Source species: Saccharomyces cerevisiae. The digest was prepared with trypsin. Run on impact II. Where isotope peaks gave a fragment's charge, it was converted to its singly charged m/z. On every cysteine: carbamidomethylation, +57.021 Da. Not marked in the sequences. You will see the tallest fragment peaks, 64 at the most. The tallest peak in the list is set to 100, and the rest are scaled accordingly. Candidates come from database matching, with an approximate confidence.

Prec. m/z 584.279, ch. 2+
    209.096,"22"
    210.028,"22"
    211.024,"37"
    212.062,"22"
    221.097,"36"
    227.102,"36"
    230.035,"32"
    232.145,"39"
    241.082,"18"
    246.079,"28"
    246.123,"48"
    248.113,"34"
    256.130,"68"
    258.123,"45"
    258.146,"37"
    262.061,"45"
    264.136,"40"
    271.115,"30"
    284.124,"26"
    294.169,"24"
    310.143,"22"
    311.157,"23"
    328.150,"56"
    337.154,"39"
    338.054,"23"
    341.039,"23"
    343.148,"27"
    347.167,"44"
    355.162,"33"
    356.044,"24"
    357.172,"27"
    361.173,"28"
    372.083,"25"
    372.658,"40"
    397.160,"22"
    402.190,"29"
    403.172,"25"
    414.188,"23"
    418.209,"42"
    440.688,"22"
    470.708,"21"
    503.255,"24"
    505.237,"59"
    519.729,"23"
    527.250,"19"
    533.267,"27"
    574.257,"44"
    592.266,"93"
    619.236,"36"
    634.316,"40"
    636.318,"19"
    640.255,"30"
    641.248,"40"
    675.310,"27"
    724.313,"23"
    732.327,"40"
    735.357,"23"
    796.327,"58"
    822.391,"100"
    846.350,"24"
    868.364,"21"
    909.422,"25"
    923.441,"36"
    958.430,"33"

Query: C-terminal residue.
Arginine, written R.

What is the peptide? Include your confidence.
(+42.01)-TTTSTTSVDGR
Assignment confidence: very high

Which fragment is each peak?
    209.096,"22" n/a
    210.028,"22" n/a
    211.024,"37" n/a
    212.062,"22" n/a
    221.097,"36" n/a
    227.102,"36" b2-H2O
    230.035,"32" n/a
    232.145,"39" n/a
    241.082,"18" n/a
    246.079,"28" n/a
    246.123,"48" n/a
    248.113,"34" n/a
    256.130,"68" n/a
    258.123,"45" n/a
    258.146,"37" n/a
    262.061,"45" n/a
    264.136,"40" n/a
    271.115,"30" n/a
    284.124,"26" n/a
    294.169,"24" n/a
    310.143,"22" n/a
    311.157,"23" n/a
    328.150,"56" b3-H2O
    337.154,"39" n/a
    338.054,"23" n/a
    341.039,"23" n/a
    343.148,"27" n/a
    347.167,"44" y3
    355.162,"33" n/a
    356.044,"24" n/a
    357.172,"27" n/a
    361.173,"28" n/a
    372.083,"25" n/a
    372.658,"40" n/a
    397.160,"22" n/a
    402.190,"29" n/a
    403.172,"25" n/a
    414.188,"23" n/a
    418.209,"42" n/a
    440.688,"22" n/a
    470.708,"21" n/a
    503.255,"24" n/a
    505.237,"59" n/a
    519.729,"23" n/a
    527.250,"19" n/a
    533.267,"27" y5
    574.257,"44" n/a
    592.266,"93" n/a
    619.236,"36" n/a
    634.316,"40" y6
    636.318,"19" n/a
    640.255,"30" n/a
    641.248,"40" n/a
    675.310,"27" n/a
    724.313,"23" n/a
    732.327,"40" n/a
    735.357,"23" y7
    796.327,"58" n/a
    822.391,"100" y8
    846.350,"24" n/a
    868.364,"21" n/a
    909.422,"25" n/a
    923.441,"36" y9
    958.430,"33" n/a

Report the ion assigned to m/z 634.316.
The annotation at m/z 634.316 is y6, which stands for the last 6 residues (TSVDGR), charge 1+.